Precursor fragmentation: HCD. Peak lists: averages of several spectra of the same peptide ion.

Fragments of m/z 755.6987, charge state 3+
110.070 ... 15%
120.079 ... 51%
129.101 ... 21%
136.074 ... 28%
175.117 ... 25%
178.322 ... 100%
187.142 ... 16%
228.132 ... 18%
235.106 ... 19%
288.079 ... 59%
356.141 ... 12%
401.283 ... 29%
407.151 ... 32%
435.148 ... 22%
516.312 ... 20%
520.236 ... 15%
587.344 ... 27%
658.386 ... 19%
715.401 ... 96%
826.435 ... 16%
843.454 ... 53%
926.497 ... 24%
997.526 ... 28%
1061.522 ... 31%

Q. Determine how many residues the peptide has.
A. It has 21 residues.

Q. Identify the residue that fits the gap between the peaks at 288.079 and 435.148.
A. The distance between the peaks is 147.069, which fits the residue mass of phenylalanine (F), 147.068.

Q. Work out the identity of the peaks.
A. y(1) 175.117, y(3) 401.283, y(4) 516.312, y(5) 587.344, y(6) 658.386, y(7) 715.401, y(8) 843.454, y(10) 1061.522, b(3) 288.079, b(4) 435.148, y(8)-NH3 826.435, y(9)-CH4SO 926.497, y(10)-CH4SO 997.526, a(4) 407.151, internal LN 228.132, Imm-F 120.079

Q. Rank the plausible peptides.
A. GDDFITLNAEQAM(ox)QGAADILR - 99%

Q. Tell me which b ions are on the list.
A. b3 and b4.

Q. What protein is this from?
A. NADH-quinone oxidoreductase subunit G (nuoG, P33602), residues 287 to 307.